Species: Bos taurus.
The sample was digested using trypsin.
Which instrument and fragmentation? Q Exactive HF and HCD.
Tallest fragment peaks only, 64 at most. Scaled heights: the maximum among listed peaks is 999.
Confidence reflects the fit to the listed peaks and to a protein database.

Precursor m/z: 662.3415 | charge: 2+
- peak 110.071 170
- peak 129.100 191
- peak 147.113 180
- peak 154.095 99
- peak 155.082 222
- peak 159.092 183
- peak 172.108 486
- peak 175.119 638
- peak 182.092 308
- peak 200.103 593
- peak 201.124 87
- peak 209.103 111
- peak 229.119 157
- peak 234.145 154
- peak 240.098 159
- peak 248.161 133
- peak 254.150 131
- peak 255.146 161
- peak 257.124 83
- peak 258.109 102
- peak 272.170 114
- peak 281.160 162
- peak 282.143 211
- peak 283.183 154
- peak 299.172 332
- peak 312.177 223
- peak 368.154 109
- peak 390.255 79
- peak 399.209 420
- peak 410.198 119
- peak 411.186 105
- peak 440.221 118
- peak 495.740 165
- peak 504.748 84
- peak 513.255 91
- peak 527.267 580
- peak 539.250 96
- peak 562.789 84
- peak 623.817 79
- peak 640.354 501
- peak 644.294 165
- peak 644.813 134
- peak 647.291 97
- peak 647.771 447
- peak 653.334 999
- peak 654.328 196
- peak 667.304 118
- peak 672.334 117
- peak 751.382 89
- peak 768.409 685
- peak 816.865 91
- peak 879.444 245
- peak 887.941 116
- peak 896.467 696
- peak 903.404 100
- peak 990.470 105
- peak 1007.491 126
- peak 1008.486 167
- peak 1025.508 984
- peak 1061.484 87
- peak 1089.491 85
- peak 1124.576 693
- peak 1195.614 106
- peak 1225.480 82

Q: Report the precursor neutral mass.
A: Subtract 1.00728 from the m/z and multiply the result by 2: 1322.668 Da.

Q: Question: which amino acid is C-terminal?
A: Arginine, symbol R.

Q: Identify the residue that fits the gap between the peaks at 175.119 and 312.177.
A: Gap of 137.058 observed, consistent with residue mass 137.059 for histidine (H).

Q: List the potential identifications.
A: QAVEQQIQSHR 99%

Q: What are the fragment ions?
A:
  653.334 p-H2O^2+
  1025.508 y8
  896.467 y7
  1124.576 y9
  768.409 y6
  175.119 y1
  200.103 b2
  527.267 y4
  640.354 y5
  172.108 a2
  399.209 y3
  299.172 b3
  182.092 b2-H2O
  879.444 y7-NH3
  312.177 y2
  282.143 b3-NH3
  110.071 imm. H
  1008.486 y8-NH3
  281.160 b3-H2O
  240.098 EQ-H2O internal
  229.119 VE internal
  1007.491 y8-H2O
  410.198 b4-H2O
  667.304 b6-NH3
  440.221 y7-NH3^2+
  1195.614 y10
  411.186 b4-NH3
  258.109 EQ internal
  539.250 b5-NH3
  513.255 y8^2+
  751.382 y6-NH3
  201.124 VE-CO internal
  562.789 y9^2+
  504.748 y8-NH3^2+
  257.124 QQ internal